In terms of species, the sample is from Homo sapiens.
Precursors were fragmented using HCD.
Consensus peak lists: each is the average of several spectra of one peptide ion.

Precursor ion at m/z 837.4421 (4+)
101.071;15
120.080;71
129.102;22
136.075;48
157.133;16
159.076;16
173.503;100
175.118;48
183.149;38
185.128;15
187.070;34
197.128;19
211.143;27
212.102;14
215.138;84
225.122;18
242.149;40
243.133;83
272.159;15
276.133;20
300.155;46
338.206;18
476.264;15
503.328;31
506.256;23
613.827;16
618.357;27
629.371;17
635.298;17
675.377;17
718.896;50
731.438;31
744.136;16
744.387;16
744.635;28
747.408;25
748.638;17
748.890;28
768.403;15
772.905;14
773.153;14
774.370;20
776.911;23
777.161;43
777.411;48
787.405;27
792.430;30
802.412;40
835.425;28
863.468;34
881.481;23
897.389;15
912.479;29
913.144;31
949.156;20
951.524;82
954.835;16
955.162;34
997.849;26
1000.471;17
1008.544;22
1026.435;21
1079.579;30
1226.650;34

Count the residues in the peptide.
28 residues in total.

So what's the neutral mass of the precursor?
The expression (m/z − 1.00728) × 4 evaluates to 3345.739 Da.

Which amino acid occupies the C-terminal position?
Arginine, i.e. R.

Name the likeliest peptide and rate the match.
ELLQQM(ox)NVDTRPINLEPIFQGYIDSLKR (prob. 99%)

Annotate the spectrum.
101.07 -> Imm-Q | 120.08 -> Imm-F | 136.08 -> Imm-Y | 175.12 -> y1 | 183.15 -> int. PI-CO | 211.14 -> int. PI | 215.14 -> a2 | 225.12 -> b2-H2O | 242.15 -> int. LQ | 243.13 -> b2 | 276.13 -> int. FQ | 338.21 -> b3-H2O | 476.26 -> y8^2 | 503.33 -> y4 | 613.83 -> y10^2 | 618.36 -> y5 | 718.90 -> y12^2 | 731.44 -> y6 | 748.64 -> y25^4 | 748.89 -> y25^4 iso1 | 776.91 -> y26^4 | 777.16 -> y26^4 iso1 | 777.41 -> y26^4 iso2 | 792.43 -> y20^3 | 863.47 -> y22^3 | 912.48 -> y23^3 | 951.52 -> y8 | 955.16 -> y24^3 | 997.85 -> y25^3 | 1079.58 -> y9 | 1226.65 -> y10